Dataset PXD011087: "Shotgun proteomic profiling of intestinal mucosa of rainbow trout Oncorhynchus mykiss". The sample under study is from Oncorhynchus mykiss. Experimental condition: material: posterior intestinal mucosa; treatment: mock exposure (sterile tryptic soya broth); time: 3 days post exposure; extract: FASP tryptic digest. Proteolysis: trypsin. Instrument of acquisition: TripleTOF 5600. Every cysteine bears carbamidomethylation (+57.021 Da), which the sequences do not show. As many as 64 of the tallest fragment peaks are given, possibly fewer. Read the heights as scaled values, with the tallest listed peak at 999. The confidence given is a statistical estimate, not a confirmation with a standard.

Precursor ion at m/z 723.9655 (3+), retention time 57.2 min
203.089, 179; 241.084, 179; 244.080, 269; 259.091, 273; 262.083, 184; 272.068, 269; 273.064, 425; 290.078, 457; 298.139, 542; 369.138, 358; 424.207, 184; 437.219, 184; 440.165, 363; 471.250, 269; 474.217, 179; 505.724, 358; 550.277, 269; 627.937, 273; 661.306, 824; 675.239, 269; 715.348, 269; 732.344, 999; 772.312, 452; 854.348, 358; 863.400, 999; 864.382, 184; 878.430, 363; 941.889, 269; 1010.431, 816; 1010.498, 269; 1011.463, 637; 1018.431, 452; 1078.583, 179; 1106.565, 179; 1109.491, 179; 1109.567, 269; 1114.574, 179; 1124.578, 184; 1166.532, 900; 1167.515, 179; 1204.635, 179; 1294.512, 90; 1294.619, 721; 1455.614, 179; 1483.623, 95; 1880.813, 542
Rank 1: ECPAEECGAGVFMASHFDR
Est. probability: 90%
Modifications: only the fixed ones
Molecular formula: C90H132N26O31S3
Theoretical neutral mass: 2168.8714 Da
Share of listed intensity explained: 46%
Backbone bonds with an ion: 7 of 18
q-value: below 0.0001
Precursor neutral mass: 2168.875 Da
Order not shown by the fragments: E1-C2, P3-C7, G8-A9, G10-V11, F12-M13, S15-H16, F17-R19
Ions assigned:
241.084 int(EE-H2O)
259.091 int(EE)
262.083 a2
272.068 b2-H2O
290.078 b2
298.139 int(PAE)
437.219 y3
440.165 b4-H2O
505.724 y8++
661.306 y5
732.344 y6
1010.431 y8
1166.532 y10
1294.619 y12
1880.813 y17